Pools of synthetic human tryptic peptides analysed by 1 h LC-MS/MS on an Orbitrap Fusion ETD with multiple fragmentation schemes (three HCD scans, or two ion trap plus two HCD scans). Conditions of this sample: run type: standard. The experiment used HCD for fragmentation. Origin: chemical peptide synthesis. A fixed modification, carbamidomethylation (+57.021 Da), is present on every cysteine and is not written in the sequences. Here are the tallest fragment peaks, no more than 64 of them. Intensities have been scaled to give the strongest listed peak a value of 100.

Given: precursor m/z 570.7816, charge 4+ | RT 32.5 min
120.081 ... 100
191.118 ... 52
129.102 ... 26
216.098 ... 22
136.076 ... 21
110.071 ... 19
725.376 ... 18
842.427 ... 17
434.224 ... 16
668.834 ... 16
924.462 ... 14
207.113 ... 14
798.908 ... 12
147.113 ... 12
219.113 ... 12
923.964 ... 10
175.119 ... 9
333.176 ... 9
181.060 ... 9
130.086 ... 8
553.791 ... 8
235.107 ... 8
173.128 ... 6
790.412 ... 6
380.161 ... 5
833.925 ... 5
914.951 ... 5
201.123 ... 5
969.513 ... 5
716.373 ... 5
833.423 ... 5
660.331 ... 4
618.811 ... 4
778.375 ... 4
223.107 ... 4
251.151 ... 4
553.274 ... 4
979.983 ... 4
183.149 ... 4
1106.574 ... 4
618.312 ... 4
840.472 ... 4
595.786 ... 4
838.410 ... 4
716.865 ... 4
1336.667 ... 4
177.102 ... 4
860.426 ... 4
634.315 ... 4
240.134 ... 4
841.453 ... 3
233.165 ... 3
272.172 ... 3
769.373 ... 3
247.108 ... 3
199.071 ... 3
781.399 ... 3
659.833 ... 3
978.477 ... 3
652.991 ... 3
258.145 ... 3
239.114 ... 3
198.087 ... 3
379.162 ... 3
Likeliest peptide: AFSQYSFLTEHERIHTGEK
P(correct): 99%
Formula: C102H150N28O32; Share of listed intensity explained: 82%; Backbone bonds with an ion: 12 of 18; Measured neutral mass: 2279.097 Da; Order taken from the database: A1-F2, S3-Y5, R13-H15, G17-E18
Assigned peaks: {"120.081": "imm F", "191.118": "a2+", "129.102": "y1-H2O+", "216.098": "SQ internal", "136.076": "imm Y", "110.071": "imm H", "725.376": "y12++", "842.427": "y14++", "434.224": "y4+", "668.834": "y11++", "924.462": "b15++ iso1", "207.113": "FS-CO internal", "798.908": "y13++", "147.113": "y1+", "219.113": "b2+", "923.964": "b15++", "333.176": "y3+", "130.086": "y1-NH3+", "553.791": "y9++", "235.107": "FS internal", "833.925": "y14-NH3++", "914.951": "b15-H2O++", "969.513": "y8+", "716.373": "y12-H2O++", "833.423": "y14-H2O++", "660.331": "y11-NH3++", "618.811": "y10++ iso1", "251.151": "IH internal", "553.274": "y5-H2O+", "1106.574": "y9+", "618.312": "y10++", "840.472": "y7+", "716.865": "y12-NH3++", "1336.667": "y11+", "659.833": "y11-H2O++", "258.145": "y2-H2O+", "239.114": "HT internal", "198.087": "SQ-H2O internal", "379.162": "SQY internal"}